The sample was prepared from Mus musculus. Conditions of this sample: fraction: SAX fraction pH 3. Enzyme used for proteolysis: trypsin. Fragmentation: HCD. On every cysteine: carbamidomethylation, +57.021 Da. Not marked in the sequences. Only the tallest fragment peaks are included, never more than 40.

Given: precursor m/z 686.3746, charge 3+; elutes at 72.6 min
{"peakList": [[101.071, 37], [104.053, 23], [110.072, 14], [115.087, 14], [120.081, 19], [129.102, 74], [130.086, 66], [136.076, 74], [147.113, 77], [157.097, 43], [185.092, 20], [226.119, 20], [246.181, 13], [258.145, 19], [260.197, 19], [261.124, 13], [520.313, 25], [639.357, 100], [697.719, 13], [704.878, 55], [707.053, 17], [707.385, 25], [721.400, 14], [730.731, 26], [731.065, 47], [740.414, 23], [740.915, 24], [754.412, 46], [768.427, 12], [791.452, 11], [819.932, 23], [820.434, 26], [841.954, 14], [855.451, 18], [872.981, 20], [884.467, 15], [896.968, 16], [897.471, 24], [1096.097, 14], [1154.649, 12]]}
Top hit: SPQYSQVIHRLPMPYLK
Probability correct: 90%
Other possibilities: none in contention
Molecular formula: C95H149N25O24S
Precursor error: +4.5 ppm
Intensity explained: 44%
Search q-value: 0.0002
Neutral mass: 2056.102 Da
Residues whose order the peaks leave open: S1-P2, S5-I8, H9-M13, P14-Y15
Fragment assignments:
147.113 y1
129.102 y1-H2O
136.076 Y immonium
130.086 y1-NH3
157.097 a2
101.071 Q immonium
520.313 y4
104.053 M immonium
872.981 y14++
185.092 b2
260.197 y2
110.072 H immonium
1154.649 y9
791.452 y13++